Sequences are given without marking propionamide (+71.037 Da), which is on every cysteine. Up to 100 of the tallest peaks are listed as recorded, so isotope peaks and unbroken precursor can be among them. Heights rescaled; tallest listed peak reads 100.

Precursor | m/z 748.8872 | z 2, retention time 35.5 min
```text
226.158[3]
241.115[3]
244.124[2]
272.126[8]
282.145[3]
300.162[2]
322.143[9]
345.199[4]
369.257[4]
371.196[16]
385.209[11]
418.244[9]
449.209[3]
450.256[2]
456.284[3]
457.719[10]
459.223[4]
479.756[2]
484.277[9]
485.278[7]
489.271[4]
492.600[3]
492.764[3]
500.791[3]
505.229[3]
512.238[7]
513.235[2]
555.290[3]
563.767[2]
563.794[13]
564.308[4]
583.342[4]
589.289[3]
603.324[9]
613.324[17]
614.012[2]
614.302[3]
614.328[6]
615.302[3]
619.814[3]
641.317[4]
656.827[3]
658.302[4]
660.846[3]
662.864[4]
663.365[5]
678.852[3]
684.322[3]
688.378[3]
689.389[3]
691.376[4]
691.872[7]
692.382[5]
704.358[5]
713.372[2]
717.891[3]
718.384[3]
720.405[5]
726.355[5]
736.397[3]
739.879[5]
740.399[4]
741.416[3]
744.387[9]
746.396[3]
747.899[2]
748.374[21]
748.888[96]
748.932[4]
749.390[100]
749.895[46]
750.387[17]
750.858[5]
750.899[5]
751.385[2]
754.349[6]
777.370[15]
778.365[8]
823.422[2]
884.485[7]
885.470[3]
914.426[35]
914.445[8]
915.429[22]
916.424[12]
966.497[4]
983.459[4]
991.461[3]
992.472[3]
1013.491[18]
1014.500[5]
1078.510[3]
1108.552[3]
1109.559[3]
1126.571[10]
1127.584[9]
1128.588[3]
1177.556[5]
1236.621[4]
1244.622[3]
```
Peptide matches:
1. DGVVLVHCNAGVSR (0.99)
Monoisotopic mass: 1495.7565 Da | Precursor error: +2.2 ppm | Cleavages seen: 10 of 13 | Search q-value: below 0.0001 | Source protein: Dual specificity protein phosphatase 19 (DUSP19, Q8WTR2) | Taxon: Homo sapiens | Neutral mass: 1495.760 Da
Peaks accounted for: {"272.126": "b3", "371.196": "b4", "418.244": "y4", "449.209": "y8-NH3^2", "456.284": "a5", "457.719": "y8^2", "484.277": "b5", "489.271": "y5", "555.290": "y10-NH3^2", "563.794": "y10^2", "583.342": "b6", "603.324": "y6", "613.324": "y11^2", "662.864": "y12^2", "663.365": "y12^2+i", "691.376": "y13^2", "720.405": "b7", "739.879": "prec-H2O^2", "748.888": "prec^2", "749.390": "prec^2+i", "749.895": "prec^2+2i", "777.370": "y7", "914.426": "y8", "915.429": "y8+i", "916.424": "y8+2i", "991.461": "b9-NH3", "992.472": "b9-NH3+i", "1013.491": "y9", "1014.500": "y9+i", "1108.552": "y10-H2O", "1109.559": "y10-NH3", "1126.571": "y10", "1127.584": "y10+i", "1128.588": "y10+2i"}

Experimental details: Biological source: Homo sapiens. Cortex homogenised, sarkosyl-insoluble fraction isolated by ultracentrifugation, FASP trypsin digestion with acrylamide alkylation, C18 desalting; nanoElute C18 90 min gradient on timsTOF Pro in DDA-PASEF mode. Sample conditions: material: cerebral cortex; clinical group: chronic traumatic encephalopathy; extract: sarkosyl-insoluble fraction. Cleaved with trypsin. The experiment used timsTOF Pro as its mass spectrometer.